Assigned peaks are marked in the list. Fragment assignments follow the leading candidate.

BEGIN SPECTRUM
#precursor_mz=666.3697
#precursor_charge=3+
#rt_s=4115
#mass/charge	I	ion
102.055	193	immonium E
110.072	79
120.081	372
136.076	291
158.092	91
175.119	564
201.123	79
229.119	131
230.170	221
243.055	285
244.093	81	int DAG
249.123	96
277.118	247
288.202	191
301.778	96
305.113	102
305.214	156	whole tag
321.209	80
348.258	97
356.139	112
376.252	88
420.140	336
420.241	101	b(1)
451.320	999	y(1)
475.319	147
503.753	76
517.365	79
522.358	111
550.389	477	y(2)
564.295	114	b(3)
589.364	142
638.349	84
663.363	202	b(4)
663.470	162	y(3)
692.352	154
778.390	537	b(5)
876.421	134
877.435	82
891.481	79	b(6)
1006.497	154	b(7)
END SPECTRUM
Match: (+304.21)-DSGVDIDAGAELVK(+304.21)
Match confidence: highly likely
Formula: C74[13C]14H147N17[15N]4O30 | Calculated monoisotopic mass: 1996.0974 Da | Mass error: -5.1 ppm | Matched intensity: 42% | Bonds covered: 9 of 13 | Order not shown by the fragments: S2-G3, A8-E11

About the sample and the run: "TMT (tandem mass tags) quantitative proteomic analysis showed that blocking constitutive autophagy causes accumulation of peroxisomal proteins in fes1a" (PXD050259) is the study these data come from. The sample material stems from Arabidopsis thaliana. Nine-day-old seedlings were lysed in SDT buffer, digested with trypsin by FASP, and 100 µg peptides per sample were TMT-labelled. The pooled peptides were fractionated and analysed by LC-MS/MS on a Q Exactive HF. Digested with trypsin. Acquisition details: instrument Q Exactive HF, fragmentation HCD.